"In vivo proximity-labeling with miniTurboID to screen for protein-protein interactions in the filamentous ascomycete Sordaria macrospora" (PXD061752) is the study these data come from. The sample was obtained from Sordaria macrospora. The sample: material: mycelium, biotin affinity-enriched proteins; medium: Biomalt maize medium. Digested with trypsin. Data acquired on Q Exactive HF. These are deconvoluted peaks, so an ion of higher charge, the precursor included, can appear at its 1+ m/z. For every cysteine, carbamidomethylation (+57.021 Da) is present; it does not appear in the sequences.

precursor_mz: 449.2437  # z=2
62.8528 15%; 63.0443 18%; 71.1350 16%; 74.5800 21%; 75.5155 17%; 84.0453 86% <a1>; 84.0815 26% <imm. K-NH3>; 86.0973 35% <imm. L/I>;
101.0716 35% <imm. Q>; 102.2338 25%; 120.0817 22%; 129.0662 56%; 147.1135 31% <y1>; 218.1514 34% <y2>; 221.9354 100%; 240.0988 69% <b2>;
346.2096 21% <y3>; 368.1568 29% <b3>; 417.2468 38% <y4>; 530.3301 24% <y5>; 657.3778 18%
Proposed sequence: (pyro)-QQQLAQAK (prob. 0.99)
PTMs: cyclisation to pyroglutamate on the N-terminus
Error: +1.4 ppm
Matched intensity: 58%
Bonds covered: 6 of 7
Source protein: Uncharacterized protein (SMACR_00479, A0A8S8ZZG3)
Taxon: Sordaria macrospora
Measured neutral mass: 896.473 Da